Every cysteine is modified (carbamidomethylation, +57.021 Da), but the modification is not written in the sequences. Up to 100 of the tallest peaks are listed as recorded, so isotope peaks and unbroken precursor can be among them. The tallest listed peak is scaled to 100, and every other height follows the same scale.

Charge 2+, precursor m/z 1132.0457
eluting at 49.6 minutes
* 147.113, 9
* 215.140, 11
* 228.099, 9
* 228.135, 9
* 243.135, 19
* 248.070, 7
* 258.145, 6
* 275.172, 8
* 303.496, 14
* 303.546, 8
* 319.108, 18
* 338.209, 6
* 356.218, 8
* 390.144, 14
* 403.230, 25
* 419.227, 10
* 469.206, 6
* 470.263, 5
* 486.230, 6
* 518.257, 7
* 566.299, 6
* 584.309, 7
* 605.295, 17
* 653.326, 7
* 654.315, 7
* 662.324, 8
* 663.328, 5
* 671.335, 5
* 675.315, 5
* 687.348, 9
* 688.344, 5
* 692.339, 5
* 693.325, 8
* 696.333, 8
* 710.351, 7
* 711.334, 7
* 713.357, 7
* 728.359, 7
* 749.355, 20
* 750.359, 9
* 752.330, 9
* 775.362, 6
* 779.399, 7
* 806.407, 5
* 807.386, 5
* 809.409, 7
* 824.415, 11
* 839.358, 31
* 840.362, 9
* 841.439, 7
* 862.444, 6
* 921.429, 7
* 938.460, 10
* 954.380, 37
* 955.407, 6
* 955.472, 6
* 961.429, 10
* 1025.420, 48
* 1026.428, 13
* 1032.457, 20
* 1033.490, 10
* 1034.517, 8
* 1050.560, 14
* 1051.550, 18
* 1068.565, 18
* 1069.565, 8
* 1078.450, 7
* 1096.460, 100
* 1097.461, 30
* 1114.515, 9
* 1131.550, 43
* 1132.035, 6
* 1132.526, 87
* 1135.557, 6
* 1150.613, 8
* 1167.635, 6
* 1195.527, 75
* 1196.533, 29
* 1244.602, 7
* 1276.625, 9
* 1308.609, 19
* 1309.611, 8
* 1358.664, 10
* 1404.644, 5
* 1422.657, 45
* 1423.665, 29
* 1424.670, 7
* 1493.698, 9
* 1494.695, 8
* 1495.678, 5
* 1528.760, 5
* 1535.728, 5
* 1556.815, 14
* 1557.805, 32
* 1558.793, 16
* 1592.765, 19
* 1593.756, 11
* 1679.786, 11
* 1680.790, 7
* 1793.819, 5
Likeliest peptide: EILNNSGLNIVAADSM[Oxidation]SDGAQK
Estimated confidence: near certain
Alternative assignments: none in contention
PTMs: oxidation on M16
Protein: Succinate--CoA ligase [ADP-forming] subunit beta (sucC, A0ABT6THP0)
Neutral mass: 2262.077 Da
Residues whose order the peaks leave open: E1-I2, G19-A20
Matched peaks:
147.113	y1 +K
275.172	y2 +Q
403.230	y4 +GA
518.257	y5 +D
605.295	y6 +S
752.330	y7 +M[Oxidation]
839.358	y8 +S
954.380	y9 +D
1025.420	y10 +A
1096.460	y11 +A
1195.527	y12 +V
1308.609	y13 +I
1422.657	y14 +N
1535.728	y15 +L
1592.765	y16 +G
1679.786	y17 +S
1793.819	y18 +N
243.135	b2 +EI
356.218	b3 +L
470.263	b4 +N
584.309	b5 +N
671.335	b6 +S
728.359	b7 +G
841.439	b8 +L
955.472	b9 +N
1068.565	b10 +I
1167.635	b11 +V
258.145	y2-NH3
775.362	y8-CH4SO
961.429	y10-CH4SO
1032.457	y11-CH4SO
1078.450	y11-H2O
1358.664	y14-CH4SO
1404.644	y14-H2O
1528.760	y16-CH4SO
338.209	b3-H2O
566.299	b5-H2O
653.326	b6-H2O
654.315	b6-NH3
710.351	b7-H2O
711.334	b7-NH3
824.415	b8-NH3
938.460	b9-NH3
1050.560	b10-H2O
1051.550	b10-NH3
1150.613	b11-NH3
215.140	a2
228.135	int(LN)
840.362	y8+i
1026.428	y10+i
1069.565	b10+i
1097.461	y11+i
1196.533	y12+i
1309.611	y13+i
1423.665	y14+i
1424.670	y14+2i
1593.756	y16+i
1680.790	y17+i

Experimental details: Derived from Cohnella sp. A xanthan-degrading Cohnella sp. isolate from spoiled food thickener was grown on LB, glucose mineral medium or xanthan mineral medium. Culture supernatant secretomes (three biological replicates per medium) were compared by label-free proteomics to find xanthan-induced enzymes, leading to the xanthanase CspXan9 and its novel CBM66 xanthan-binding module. Experimental condition: strain: 56 VKM B-36720; genome: JAZDQE000000000; material: culture supernatant (secretome); extract: in-gel tryptic digest. Protease for the digest: trypsin. Mass spectrometer: Q Exactive HF. Fragmentation method: HCD.